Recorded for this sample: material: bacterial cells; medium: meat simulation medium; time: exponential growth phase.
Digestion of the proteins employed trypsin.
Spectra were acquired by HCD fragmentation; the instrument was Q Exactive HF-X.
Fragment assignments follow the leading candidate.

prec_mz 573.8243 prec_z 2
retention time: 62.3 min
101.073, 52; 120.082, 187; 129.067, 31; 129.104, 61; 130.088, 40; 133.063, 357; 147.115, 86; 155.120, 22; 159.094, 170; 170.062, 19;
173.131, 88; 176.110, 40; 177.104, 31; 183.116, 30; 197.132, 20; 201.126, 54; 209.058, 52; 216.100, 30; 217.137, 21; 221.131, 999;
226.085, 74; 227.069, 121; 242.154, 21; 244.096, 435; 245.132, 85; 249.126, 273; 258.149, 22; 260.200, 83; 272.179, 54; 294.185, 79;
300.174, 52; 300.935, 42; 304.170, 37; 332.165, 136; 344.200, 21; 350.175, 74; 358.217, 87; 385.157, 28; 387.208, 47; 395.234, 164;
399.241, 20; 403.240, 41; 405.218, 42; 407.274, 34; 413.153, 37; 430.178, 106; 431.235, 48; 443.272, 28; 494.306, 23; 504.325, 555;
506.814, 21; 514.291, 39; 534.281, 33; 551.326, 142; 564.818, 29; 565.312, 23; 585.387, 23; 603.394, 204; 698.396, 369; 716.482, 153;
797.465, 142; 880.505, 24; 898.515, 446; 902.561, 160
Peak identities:
147.115: y1
294.185: y2
395.234: y3
494.306: y4
551.326: y5
698.396: y6
797.465: y7
898.515: y8
249.126: b2
350.175: b3
129.104: y1-H2O
130.088: y1-NH3
880.505: y8-H2O
514.291: y9-H2O^2
332.165: b3-H2O
431.235: b4-H2O
221.131: a2
564.818: p-H2O^2
565.312: p-NH3^2
173.131: internal TV-CO
183.116: internal TV-H2O
201.126: internal TV
258.149: internal GVT
304.170: internal VFG
403.240: internal VFGV
405.218: internal TVFG
120.082: Imm-F
Match: TFTVFGVTFK
Reliability: highly likely, 90%
Also possible: n/a
PTMs: none
Calculated mass: 1145.6121 Da
Bond coverage: 8 of 9
Observed mass: 1145.634 Da
Further peaks fit a co-eluting peptide: DQWIVPFLK (2+), giving b2 244.096, y2 260.200, b3 430.178, y4 504.325, y5 603.394, y6 716.482, y7 902.561